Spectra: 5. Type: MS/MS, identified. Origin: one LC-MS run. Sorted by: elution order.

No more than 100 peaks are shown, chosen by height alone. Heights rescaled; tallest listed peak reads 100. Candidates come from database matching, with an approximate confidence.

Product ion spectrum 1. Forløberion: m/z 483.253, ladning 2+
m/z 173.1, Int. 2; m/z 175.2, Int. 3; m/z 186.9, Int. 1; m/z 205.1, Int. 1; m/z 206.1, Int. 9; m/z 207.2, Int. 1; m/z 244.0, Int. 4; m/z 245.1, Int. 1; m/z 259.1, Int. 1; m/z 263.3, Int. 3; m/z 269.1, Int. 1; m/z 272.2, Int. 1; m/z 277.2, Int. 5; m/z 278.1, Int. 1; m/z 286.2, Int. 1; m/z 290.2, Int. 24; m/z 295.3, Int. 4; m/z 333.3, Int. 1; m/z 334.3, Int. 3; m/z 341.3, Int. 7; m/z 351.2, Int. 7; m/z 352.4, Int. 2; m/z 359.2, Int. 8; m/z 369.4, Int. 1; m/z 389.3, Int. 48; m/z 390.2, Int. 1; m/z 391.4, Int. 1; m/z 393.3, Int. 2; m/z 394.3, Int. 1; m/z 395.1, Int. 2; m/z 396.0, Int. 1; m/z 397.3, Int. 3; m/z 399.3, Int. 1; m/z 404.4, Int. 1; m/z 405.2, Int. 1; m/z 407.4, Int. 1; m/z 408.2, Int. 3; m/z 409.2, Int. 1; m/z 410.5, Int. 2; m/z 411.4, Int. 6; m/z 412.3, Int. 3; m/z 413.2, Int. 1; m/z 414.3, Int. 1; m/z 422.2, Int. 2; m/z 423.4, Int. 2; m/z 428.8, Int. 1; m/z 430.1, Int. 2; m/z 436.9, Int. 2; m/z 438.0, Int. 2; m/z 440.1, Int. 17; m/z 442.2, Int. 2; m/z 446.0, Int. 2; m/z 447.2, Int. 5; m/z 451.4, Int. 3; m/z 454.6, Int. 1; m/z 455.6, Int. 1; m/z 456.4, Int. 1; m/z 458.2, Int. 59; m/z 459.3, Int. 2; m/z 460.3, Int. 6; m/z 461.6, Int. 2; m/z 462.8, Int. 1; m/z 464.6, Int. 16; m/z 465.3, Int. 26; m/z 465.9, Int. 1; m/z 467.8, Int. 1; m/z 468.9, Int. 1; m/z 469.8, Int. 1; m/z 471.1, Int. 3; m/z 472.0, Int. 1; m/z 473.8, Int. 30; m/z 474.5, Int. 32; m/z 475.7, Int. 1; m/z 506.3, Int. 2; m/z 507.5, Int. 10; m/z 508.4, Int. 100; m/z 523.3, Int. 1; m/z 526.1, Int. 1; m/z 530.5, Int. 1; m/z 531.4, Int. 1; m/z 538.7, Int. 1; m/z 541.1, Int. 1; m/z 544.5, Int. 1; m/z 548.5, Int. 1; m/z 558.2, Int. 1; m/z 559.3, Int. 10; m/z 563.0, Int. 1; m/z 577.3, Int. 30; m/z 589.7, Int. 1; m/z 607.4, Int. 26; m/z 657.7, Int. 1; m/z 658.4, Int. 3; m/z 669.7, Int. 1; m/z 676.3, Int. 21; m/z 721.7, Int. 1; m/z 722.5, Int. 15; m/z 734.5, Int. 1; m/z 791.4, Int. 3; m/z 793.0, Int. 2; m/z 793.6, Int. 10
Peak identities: y4 at 508.4, y5 at 607.4, y6 at 722.5, y7 at 793.6, y7 2+ at 397.3, b3 at 244.0, b4 at 359.2, b5 at 458.2, b4-H2O at 341.3, b5-H2O at 440.1, precursor-H2O 2+ at 474.5, b5 M+1 at 459.3
First choice: GDADVLVDR[+6.0201] [very high]
Explained intensity: 44%
Backbone bonds with an ion: 4 of 8
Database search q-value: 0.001
Protein match: Signal recognition particle subunit SRP72 (SRP72, P38688)
Protein positions: 494-502
Neutral mass: 964.491 Da

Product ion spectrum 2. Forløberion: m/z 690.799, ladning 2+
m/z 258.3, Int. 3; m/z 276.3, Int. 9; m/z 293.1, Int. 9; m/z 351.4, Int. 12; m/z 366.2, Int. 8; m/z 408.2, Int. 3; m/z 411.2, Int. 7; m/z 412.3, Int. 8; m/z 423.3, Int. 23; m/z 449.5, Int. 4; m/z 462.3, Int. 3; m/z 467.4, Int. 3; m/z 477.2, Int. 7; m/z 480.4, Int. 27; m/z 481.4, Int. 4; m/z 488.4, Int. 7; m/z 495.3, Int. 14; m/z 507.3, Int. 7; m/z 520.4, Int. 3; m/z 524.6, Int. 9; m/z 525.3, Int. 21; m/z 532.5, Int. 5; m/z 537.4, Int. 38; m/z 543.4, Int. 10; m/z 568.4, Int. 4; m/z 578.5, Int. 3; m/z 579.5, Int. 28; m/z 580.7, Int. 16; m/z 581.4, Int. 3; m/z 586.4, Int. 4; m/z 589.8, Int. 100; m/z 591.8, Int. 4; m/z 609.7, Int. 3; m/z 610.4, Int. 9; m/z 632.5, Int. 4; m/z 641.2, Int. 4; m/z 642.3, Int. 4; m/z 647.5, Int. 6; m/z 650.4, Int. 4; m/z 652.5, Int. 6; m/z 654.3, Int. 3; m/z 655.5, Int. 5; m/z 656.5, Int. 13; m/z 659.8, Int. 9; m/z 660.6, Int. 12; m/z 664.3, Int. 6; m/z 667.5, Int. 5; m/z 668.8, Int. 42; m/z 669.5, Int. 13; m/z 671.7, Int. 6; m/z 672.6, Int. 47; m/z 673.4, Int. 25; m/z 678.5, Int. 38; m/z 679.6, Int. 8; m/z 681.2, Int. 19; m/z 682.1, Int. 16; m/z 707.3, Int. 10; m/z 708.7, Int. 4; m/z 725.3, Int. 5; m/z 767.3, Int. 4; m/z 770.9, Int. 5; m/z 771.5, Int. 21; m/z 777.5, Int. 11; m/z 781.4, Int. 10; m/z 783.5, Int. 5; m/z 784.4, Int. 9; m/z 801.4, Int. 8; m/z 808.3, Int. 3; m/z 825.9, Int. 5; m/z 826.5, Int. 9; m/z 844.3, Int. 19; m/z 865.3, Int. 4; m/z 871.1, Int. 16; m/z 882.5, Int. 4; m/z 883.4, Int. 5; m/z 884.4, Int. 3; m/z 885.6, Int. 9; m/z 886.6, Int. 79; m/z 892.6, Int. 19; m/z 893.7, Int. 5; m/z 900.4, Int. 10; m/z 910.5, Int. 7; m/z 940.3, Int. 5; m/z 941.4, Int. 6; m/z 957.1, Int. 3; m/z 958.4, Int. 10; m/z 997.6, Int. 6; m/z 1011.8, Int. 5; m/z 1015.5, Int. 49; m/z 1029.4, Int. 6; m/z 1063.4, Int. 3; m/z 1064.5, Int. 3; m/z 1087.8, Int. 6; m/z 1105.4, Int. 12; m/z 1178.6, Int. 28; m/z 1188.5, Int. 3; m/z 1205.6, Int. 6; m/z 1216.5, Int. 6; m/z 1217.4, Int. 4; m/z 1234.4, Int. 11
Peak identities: y4 at 543.4, y5 at 656.5, y6 at 771.5, y7 at 886.6, y8 at 1015.5, y9 at 1178.6, y9 2+ at 589.8, b3 at 366.2, b4 at 495.3, b5 at 610.4, b6 at 725.3, y3-NH3 at 412.3, y4-H2O at 525.3, y8-H2O at 997.6, b4-H2O at 477.2, b6-H2O at 707.3, a4 at 467.4
First choice: SDYEDDLNFEK[+6.0201] [very high]
Explained intensity: 33%
Backbone bonds with an ion: 6 of 10
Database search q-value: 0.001
Protein match: Myosin tail region-interacting protein MTI1 (BBC1, P47068)
Protein positions: 18-28
Neutral mass: 1379.583 Da

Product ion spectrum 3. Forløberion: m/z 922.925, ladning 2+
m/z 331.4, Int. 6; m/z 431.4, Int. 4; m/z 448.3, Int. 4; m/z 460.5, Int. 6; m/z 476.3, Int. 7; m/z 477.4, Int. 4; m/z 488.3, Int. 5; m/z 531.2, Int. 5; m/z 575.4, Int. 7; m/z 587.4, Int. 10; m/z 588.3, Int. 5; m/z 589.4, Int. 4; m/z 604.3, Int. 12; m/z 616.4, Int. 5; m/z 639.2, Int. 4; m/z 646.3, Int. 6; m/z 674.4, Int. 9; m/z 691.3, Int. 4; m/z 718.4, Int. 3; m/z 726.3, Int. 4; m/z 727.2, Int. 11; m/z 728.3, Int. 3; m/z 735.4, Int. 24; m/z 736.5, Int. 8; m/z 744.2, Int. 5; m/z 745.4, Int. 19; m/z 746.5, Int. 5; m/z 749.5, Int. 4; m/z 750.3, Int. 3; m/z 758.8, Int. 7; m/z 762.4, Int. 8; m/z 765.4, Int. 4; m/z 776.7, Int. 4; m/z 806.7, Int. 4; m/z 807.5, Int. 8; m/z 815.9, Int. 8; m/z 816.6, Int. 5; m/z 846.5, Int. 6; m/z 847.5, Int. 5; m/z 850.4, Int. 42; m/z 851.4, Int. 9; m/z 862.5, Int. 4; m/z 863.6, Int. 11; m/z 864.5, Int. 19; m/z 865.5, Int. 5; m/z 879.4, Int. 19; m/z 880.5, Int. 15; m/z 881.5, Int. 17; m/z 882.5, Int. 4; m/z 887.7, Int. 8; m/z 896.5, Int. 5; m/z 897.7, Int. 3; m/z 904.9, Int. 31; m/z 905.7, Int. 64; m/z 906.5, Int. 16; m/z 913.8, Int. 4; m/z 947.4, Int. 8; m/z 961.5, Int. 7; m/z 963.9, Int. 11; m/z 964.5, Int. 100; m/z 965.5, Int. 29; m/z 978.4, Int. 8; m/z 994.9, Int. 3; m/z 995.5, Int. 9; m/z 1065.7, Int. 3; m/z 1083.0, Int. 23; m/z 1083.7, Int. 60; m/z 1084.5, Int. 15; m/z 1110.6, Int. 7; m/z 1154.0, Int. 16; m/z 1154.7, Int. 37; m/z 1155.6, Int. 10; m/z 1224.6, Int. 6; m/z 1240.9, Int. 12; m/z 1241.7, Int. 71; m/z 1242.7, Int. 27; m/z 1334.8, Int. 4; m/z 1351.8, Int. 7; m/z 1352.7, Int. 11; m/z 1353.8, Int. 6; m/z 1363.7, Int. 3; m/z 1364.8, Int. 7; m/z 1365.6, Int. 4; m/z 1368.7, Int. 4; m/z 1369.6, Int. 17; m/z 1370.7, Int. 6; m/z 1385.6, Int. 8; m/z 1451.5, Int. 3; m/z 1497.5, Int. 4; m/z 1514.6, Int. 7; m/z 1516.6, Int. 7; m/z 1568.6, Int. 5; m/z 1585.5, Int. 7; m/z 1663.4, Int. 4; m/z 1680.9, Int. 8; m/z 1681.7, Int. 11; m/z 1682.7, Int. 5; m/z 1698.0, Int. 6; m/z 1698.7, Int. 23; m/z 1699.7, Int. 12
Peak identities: y9 at 1083.7, y10 at 1154.7, y11 at 1241.7, y12 at 1369.6, y13 at 1516.6, y14 2+ at 815.9, b4 at 476.3, b5 at 604.3, b6 at 691.3, b7 at 762.4, y9-H2O at 1065.7, y11-NH3 at 1224.6, y12-NH3 at 1352.7, y15-H2O 2+ at 864.5, b5-NH3 at 587.4, b6-NH3 at 674.4, b7-NH3 at 745.4, b5-NH3 M+1 at 588.3, b7-NH3 M+1 at 746.5, y9 M+1 at 1084.5, y10 M+1 at 1155.6, y11 M+1 at 1242.7, y12-NH3 M+1 at 1353.8, y12 M+1 at 1370.7
First choice: VDNFQSALNDC[+57.0215]DEAIK[+6.0201] [high]
Explained intensity: 33%
Backbone bonds with an ion: 6 of 15
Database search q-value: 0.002
Protein match: Serine/threonine-protein phosphatase T (PPT1, P53043)
Protein positions: 59-74
Neutral mass: 1843.835 Da

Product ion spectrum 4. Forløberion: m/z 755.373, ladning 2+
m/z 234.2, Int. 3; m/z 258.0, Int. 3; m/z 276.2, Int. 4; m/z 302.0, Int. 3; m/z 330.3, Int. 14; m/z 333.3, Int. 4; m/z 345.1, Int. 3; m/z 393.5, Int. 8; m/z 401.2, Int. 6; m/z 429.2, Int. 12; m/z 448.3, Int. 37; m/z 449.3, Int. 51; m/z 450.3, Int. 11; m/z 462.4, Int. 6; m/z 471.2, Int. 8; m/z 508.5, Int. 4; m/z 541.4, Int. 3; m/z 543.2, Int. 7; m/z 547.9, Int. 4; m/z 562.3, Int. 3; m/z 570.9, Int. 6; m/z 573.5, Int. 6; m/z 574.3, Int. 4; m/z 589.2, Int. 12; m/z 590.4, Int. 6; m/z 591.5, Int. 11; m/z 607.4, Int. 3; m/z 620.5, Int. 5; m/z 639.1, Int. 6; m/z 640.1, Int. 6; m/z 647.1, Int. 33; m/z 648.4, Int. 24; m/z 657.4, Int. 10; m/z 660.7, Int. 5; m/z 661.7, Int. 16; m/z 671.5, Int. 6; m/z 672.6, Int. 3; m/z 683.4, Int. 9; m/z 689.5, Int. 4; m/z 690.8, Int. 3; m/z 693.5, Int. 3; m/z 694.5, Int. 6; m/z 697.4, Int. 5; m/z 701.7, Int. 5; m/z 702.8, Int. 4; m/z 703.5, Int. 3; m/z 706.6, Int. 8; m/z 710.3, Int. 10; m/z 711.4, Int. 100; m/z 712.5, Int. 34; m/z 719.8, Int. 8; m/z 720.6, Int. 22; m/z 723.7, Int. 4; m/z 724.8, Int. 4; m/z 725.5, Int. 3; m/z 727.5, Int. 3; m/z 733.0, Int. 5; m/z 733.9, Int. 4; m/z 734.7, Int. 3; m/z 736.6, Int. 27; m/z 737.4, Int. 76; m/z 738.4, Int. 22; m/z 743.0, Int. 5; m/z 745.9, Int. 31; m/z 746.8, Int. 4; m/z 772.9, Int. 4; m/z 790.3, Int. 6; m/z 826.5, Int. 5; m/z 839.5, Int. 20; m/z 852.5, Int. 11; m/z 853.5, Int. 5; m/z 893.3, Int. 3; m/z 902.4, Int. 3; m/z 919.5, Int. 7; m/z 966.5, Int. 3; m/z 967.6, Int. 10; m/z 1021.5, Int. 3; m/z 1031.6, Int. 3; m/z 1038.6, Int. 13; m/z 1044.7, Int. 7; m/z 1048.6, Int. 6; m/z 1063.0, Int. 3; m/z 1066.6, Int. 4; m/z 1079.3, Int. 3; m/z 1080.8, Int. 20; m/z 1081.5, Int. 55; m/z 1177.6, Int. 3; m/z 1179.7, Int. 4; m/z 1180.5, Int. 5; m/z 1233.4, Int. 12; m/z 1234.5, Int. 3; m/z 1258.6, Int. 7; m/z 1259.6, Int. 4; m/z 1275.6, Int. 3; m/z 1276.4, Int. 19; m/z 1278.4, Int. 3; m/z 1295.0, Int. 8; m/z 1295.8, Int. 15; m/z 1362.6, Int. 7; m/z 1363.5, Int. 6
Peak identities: y7 at 839.5, y8 at 967.6, y9 at 1081.5, y11 at 1295.8, y11 2+ at 648.4, b3 at 330.3, b4 at 429.2, b5 at 543.2, b6 at 671.5, a4 at 401.2, precursor-H2O 2+ at 745.9, b6 M+1 at 672.6
First choice: DVDVNQLEEEVSK[+6.0201] [high]
Explained intensity: 19%
Backbone bonds with an ion: 5 of 12
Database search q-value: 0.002
Protein match: 60S ribosome subunit biogenesis protein NOP8 (NOP8, Q08287)
Protein positions: 379-391
Neutral mass: 1508.731 Da

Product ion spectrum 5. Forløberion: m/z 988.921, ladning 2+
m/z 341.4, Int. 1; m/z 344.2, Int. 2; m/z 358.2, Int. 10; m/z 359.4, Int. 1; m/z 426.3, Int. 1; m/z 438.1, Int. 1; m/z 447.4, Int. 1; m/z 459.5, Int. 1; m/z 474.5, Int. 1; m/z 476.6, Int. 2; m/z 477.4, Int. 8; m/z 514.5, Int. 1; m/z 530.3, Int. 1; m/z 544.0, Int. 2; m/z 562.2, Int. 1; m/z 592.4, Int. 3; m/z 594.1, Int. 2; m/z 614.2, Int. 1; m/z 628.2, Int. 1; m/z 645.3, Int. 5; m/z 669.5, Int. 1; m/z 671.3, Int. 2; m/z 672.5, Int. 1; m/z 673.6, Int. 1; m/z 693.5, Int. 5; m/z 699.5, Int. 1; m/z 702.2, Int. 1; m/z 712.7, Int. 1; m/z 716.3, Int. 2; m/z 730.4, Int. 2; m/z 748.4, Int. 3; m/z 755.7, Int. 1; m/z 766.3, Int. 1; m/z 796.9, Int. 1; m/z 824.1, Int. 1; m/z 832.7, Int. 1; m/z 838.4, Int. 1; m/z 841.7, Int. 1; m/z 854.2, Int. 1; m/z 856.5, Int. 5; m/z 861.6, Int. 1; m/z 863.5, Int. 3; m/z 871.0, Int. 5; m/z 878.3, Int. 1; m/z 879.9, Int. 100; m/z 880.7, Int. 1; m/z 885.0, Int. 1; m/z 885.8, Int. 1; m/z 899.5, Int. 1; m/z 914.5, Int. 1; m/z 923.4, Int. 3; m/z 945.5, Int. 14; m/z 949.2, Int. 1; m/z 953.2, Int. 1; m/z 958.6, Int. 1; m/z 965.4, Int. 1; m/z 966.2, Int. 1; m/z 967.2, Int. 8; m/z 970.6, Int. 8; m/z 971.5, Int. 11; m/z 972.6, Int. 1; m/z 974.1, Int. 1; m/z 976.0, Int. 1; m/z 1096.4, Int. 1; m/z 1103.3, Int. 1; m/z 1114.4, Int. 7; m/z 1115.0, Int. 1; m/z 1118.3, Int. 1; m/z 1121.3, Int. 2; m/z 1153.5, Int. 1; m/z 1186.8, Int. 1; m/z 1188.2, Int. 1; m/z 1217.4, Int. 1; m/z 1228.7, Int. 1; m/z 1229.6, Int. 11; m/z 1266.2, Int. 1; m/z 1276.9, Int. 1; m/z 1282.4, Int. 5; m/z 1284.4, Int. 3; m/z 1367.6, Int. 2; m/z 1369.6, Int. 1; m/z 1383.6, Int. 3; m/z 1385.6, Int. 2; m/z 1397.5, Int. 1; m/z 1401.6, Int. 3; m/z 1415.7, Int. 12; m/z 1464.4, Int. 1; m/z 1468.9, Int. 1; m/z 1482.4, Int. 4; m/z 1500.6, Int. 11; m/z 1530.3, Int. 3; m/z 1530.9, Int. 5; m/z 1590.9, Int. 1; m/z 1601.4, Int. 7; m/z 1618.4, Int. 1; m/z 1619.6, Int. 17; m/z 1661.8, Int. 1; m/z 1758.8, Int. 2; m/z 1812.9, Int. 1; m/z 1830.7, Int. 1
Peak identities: y4 at 477.4, y5 at 592.4, y6 at 693.5, y7 at 856.5, y10 at 1229.6, y11 at 1415.7, y12 at 1530.9, y14 2+ at 879.9, y15 2+ at 923.4, b6 at 748.4, b7 at 863.5, b10 at 1284.4, b12 at 1500.6, y14-H2O 2+ at 871.0, b11-H2O at 1367.6
First choice: MSPMDWDEEYTDLPNK[+6.0201] [very high]
Explained intensity: 50%
Backbone bonds with an ion: 10 of 15
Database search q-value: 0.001
Protein match: Phosphoacetylglucosamine mutase (PCM1, P38628)
Protein positions: 461-476
Neutral mass: 1975.827 Da

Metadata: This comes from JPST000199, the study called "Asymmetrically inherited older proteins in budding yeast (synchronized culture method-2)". The sample analysed here came from Saccharomyces cerevisiae. The study seeks yeast proteins whose older copies are preferentially retained by mother cells at division, which may contribute to replicative aging. Virgin G1 cells were grown through one synchronized cycle while newly synthesized proteins were labelled with stable-isotope amino acids; mother and daughter cells were then separated and their proteomes analysed in three datasets, each fractionated. Experimental condition: run type: fraction series; material: mother cells; time: one synchronized cell cycle from virgin G1 cells; fraction: 1. Proteins were cut into peptides with trypsin. MS used: LTQ Orbitrap. Fragment masses are of low resolution, good to about 0.5 m/z.